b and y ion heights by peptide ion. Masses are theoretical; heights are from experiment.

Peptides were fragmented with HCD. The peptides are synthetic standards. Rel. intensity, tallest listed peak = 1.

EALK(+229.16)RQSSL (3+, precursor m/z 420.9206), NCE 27
132.102; 0.64 = y1
201.087; 0.07 = b2
219.134; 0.32 = y2
414.269; 0.09 = b5 2+
474.295; 0.55 = y6 2+
478.298; 0.07 = b6 2+
521.814; 0.32 = b7 2+
530.837; 1.00 = y7 2+
565.330; 0.84 = b8 2+
566.356; 0.32 = y8 2+
590.326; 0.23 = y5

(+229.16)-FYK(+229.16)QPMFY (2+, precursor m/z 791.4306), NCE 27
329.150; 0.07 = y2
377.239; 0.15 = b1
513.313; 0.55 = b4 2+
540.302; 0.07 = b2
557.243; 0.16 = y4
561.839; 0.06 = b5 2+
627.359; 1.00 = b6 2+
685.301; 0.04 = y5
700.894; 0.98 = b7 2+
897.560; 0.13 = b3
1025.618; 0.35 = b4
1042.559; 0.10 = y6
1205.623; 0.16 = y7

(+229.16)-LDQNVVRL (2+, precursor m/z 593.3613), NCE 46
132.102; 0.03 = y1
288.203; 0.14 = y2
343.254; 0.38 = b1
387.271; 0.08 = y3
458.281; 0.96 = b2
486.340; 0.05 = y4
527.814; 0.01 = b7 2+
586.340; 0.69 = b3
600.383; 0.04 = y5
700.383; 1.00 = b4
728.441; 0.28 = y6
799.451; 0.15 = b5
843.468; 0.09 = y7

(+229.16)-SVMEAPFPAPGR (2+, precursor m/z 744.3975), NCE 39
175.119; 0.45 = y1
232.140; 0.03 = y2
317.202; 0.95 = b1
329.193; 0.54 = y3
400.230; 0.06 = y4
416.271; 0.62 = b2
497.283; 0.45 = y5
547.311; 0.46 = b3
644.352; 0.05 = y6
676.354; 1.00 = b4
741.404; 0.49 = y7
747.391; 0.99 = b5
812.441; 0.56 = y8
844.444; 0.14 = b6
941.484; 0.14 = y9
991.512; 0.32 = b7
1072.524; 0.24 = y10
1088.565; 0.01 = b8
1159.602; 0.05 = b9
1171.593; 0.13 = y11

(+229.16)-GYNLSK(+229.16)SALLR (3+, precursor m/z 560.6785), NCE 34
175.119; 0.09 = y1
561.340; 1.00 = b6 2+
564.298; 0.02 = b3
604.856; 0.02 = b7 2+
615.890; 0.01 = y9 2+
640.374; 0.06 = b8 2+
696.916; 0.08 = b9 2+
697.422; 0.06 = y10 2+
753.458; 0.06 = b10 2+

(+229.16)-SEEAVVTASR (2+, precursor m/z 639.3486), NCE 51
175.119; 0.48 = y1
262.151; 0.09 = y2
317.202; 0.16 = b1
333.188; 0.08 = y3
434.236; 0.07 = y4
446.245; 0.29 = b2
533.304; 0.05 = y5
575.287; 0.93 = b3
632.373; 0.03 = y6
646.325; 1.00 = b4
703.410; 0.06 = y7
745.393; 0.33 = b5
832.452; 0.02 = y8
844.461; 0.05 = b6